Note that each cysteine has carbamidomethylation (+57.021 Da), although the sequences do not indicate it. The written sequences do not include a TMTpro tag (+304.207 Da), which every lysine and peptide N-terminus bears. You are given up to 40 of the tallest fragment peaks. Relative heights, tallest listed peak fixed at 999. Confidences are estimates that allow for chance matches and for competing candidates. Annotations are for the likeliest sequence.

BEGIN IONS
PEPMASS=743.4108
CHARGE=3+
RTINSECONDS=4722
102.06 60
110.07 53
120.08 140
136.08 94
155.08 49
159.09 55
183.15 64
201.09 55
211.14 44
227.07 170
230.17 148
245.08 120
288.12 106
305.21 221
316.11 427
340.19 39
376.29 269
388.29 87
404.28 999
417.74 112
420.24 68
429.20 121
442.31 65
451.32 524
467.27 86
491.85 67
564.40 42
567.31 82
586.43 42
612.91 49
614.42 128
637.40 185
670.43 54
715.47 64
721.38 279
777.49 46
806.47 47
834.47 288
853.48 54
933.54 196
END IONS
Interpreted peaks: 102.06 Imm-E; 120.08 Imm-F; 159.09 Imm-W; 305.21 cleaved tag; 420.24 b1; 451.32 y1; 567.31 b2; 637.40 y2; 721.38 b4; 806.47 a5; 834.47 b5; 853.48 y4; 933.54 b6
Peptide call: DFPGIVIAEESEWK
Conf.: very strong
Modifications: only the fixed ones; Chemical formula: C91[13C]14H160N18[15N]4O30; Share of listed intensity explained: 38%; Bond coverage: 8 of 13; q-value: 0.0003; Neutral mass: 2227.211 Da; Residues whose order the peaks leave open: P3-G4, I7-E10, S11-E12

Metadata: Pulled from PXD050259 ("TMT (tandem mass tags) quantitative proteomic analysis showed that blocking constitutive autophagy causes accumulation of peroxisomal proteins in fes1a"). Derived from Arabidopsis thaliana. Experimental condition: material: seedlings; medium: MS solid medium. enzyme=trypsin. Run on Q Exactive HF, fragmented with HCD.